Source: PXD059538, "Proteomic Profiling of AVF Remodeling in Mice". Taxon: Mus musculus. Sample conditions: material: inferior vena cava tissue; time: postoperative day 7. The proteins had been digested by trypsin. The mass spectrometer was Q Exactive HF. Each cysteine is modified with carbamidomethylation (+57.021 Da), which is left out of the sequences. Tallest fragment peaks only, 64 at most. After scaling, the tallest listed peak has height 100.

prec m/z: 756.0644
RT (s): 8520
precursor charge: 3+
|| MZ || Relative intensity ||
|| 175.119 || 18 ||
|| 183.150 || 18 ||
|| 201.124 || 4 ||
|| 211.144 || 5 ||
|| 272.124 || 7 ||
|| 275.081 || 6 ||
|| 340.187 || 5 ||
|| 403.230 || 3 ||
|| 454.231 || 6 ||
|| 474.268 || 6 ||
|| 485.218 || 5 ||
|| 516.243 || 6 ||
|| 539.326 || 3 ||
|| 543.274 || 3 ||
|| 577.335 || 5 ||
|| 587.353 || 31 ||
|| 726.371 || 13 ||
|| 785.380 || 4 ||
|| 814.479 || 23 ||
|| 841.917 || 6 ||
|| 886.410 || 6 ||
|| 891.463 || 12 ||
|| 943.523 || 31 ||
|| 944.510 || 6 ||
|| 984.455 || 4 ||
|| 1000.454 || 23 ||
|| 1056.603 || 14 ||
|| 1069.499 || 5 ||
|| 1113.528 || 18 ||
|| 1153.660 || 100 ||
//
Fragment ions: 175.119 [y1]; 403.230 [y3]; 474.268 [y4]; 587.353 [y5]; 814.479 [y7]; 943.523 [y8]; 1056.603 [y9]; 1153.660 [y10]; 577.335 [y10(2+)]; 516.243 [b5]; 886.410 [b8]; 1000.454 [b9]; 1113.528 [b10]; 183.150 [internal-PL-CO]; 211.144 [internal-PL]; 275.081 [internal-CN]; 340.187 [internal-PIE]; 454.231 [internal-DQPL]; 485.218 [internal-PLCN]
Best hit: SKGDQPLCNIPIENILAVER
How sure: firm, 99%
Chemical formula: C97H164N28O32S; Calculated mass: 2265.1787 Da; Precursor mass error: -3.2 ppm; Matched intensity: 83%; Protein: Ras GTPase-activating protein 3 (Rasa3, Q60790); Measured neutral mass: 2265.171 Da; Order not fixed by the main ion series: S1-Q5, P6-C8, N14-I15, V18-E19